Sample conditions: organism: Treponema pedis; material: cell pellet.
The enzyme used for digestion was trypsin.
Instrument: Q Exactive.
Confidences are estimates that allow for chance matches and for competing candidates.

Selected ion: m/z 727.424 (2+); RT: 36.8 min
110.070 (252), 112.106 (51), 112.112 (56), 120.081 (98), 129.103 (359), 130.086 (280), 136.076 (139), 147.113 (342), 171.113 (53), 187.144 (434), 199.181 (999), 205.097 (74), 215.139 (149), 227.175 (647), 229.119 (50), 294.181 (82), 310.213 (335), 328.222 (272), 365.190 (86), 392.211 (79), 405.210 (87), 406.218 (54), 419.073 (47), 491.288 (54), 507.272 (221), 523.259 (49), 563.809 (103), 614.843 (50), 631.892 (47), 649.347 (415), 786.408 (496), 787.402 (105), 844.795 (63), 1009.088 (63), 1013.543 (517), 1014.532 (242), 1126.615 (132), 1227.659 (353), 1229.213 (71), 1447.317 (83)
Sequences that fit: {"IITIGGIHGTVSSAK": "secure, 99%"}
Monoisotopic mass: 1452.8300 Da
Intensity explained: 81%
Backbone bonds with an ion: 8 of 14
Protein: Sec translocon accessory complex subunit YajC (yajC, S6A4V4)
Residues: 57-71
Stretches of unproven order: G5-I7, G9-T10, S12-A14
Fragment matches: 110.07 [H immonium] | 129.10 [y1-H2O] | 130.09 [y1-NH3] | 147.11 [y1] | 171.11 [internal IG] | 187.14 [internal IT-CO] | 199.18 [a2] | 215.14 [internal IT] | 227.18 [b2] | 310.21 [b3-H2O] | 328.22 [b3] | 365.19 [internal GGIH] | 392.21 [y4] | 491.29 [y5] | 507.27 [y11²⁺] | 563.81 [y12²⁺] | 649.35 [y7] | 786.41 [y8] | 1013.54 [y11] | 1126.62 [y12] | 1227.66 [y13]